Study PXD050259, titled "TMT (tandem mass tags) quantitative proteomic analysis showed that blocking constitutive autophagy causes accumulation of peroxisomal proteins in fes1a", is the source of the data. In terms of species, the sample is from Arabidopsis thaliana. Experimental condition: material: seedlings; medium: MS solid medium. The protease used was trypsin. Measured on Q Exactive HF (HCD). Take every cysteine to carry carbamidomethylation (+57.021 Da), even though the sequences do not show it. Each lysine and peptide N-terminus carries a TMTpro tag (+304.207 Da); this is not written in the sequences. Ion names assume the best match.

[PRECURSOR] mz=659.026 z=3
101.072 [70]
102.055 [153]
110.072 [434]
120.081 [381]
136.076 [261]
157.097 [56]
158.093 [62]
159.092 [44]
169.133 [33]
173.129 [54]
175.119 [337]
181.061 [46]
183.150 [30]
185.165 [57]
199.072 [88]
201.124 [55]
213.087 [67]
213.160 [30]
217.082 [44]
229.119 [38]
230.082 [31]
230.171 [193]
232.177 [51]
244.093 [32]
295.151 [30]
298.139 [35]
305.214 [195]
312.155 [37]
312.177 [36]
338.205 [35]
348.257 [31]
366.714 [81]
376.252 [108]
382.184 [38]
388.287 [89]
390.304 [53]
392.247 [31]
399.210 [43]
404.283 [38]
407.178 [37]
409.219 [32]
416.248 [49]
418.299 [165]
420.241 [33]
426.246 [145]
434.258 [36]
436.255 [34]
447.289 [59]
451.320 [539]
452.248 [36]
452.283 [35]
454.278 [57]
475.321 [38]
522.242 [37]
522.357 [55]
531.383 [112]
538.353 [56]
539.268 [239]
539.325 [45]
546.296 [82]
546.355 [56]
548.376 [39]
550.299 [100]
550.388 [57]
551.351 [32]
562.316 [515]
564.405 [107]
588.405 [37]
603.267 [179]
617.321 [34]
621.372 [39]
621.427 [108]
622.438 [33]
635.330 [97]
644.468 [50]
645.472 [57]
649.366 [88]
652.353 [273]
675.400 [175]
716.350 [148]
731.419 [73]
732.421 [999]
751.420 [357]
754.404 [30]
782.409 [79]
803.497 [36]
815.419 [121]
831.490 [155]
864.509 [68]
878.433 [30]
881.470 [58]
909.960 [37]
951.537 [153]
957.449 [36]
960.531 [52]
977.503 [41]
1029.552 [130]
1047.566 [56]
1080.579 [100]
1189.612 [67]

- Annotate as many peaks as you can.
  175.119 y1 +R, 312.177 y2 +H, 399.210 y3 +S, 603.267 y5 +GM(ox), 716.350 y6 +I, 815.419 y7 +V, 376.252 b1 +A, 447.289 b2 +A, 562.316 b3 +D, 675.400 b4 +L, 732.421 b5 +G, 831.490 b6 +V, 960.531 b7 +E, 1047.566 b8 +S, 158.093 y1-NH3, 295.151 y2-NH3, 382.184 y3-NH3, 539.268 y5-CH4SO, 652.353 y6-CH4SO, 751.420 y7-CH4SO, 864.509 y8-CH4SO, 951.537 y9-CH4SO, 1080.579 y10-CH4SO, 1029.552 b8-H2O, 348.257 a1, 803.497 a6, 102.055 imm E, 110.072 imm H, 305.214 intact tag

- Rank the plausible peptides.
  AADLGVESIVIGM(ox)SHR
Match probability: 0.99
Apparently also in the isolation window: MNVHPDVNFEELAR/3 at m/z 659.01, with 550.299 b2, 617.321 y5, 649.366 b3, 878.433 y7, 977.503 y8